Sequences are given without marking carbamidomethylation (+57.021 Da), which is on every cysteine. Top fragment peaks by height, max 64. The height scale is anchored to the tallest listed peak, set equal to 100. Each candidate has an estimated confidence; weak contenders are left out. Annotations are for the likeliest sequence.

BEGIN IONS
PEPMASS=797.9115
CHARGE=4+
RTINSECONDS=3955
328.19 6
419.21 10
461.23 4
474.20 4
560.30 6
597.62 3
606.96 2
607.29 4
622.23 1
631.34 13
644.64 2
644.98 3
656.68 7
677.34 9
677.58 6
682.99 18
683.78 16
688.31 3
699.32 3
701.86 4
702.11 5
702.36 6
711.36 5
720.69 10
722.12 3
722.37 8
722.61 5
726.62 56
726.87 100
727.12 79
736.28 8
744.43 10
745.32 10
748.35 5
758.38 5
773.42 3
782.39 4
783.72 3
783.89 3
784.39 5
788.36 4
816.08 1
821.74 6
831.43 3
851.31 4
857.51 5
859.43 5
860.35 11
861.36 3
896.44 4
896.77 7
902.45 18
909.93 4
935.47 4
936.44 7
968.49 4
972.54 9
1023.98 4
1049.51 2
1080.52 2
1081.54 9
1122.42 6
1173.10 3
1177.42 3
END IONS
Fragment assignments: 461.23: y4; 560.30: y5; 631.34: y6; 744.43: y7; 857.51: y8; 972.54: y9; 773.42: y14++; 656.68: y18+++; 783.72: y21+++
Proposed peptide: RKVVEIN[+0.9840]HEDLGHDHVSHLDILAVQEGK
ID confidence: 70%
Other candidates: RKVVEINHEDLGHDHVSHLDILAVQEGK with an M+1 precursor, 15%
The 1 Da shift has two readings: isotope or deamidation.
From protein: Zinc transporter ZIP10 (SLC39A10, Q9ULF5) | Position in protein: 94-121

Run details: Organism: Homo sapiens. Sample conditions: strain: U2OS; extract: His10-SUMO-2 conjugate purification (denaturing). The data were collected using HCD fragmentation.